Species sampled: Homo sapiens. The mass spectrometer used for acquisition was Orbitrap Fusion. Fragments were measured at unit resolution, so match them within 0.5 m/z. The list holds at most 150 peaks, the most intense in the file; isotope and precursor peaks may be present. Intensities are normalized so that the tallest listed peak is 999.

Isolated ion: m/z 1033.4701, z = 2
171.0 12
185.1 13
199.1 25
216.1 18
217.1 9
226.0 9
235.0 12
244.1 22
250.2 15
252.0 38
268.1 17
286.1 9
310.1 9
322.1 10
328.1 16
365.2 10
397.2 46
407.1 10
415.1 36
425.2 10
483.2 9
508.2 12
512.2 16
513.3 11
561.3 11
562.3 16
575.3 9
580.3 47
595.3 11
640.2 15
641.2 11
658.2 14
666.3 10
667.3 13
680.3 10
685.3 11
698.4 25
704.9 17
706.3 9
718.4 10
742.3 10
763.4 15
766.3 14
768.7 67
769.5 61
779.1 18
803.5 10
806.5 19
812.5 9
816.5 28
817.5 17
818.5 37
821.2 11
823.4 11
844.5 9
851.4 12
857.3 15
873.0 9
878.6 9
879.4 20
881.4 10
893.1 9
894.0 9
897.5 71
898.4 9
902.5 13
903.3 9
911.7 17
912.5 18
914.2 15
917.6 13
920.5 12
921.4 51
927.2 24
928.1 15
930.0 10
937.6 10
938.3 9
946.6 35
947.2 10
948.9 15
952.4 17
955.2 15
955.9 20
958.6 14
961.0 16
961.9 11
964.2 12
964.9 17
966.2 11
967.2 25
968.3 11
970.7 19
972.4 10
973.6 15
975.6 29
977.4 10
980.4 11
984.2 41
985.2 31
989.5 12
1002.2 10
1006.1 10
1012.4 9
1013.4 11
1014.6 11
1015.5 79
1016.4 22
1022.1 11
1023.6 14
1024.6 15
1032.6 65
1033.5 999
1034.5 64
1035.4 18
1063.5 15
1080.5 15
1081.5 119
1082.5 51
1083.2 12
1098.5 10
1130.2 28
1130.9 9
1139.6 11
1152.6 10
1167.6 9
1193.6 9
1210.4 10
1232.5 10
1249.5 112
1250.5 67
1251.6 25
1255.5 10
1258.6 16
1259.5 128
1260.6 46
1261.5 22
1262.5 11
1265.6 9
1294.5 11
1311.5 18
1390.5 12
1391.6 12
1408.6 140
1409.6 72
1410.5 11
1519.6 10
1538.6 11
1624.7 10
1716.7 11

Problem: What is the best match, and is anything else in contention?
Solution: NEPTSEPTEPSQAGEDLEK[Label:13C(6)15N(2)]
P(correct): 98%

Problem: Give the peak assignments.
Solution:
1408.6 → y_13
1081.5 → y_10
1409.6 → y_13 M+1
897.5 → y_8
397.2 → y_3
984.2 → y_9
698.4 → y_6
244.1 → b_2
879.4 → y_8-H2O
1311.5 → y_12
216.1 → a_2
704.9 → y_13++
1063.5 → y_10-H2O
640.2 → b_6-H2O
1024.6 → p-H2O++
658.2 → b_6
1390.5 → y_13-H2O
1391.6 → y_13-H2O M+1
1294.5 → y_12-NH3
966.2 → y_9-H2O
425.2 → b_4-NH3
1624.7 → y_15
1210.4 → y_11
680.3 → y_6-H2O
1519.6 → y_14-H2O
226.0 → b_2-H2O
898.4 → y_8 M+1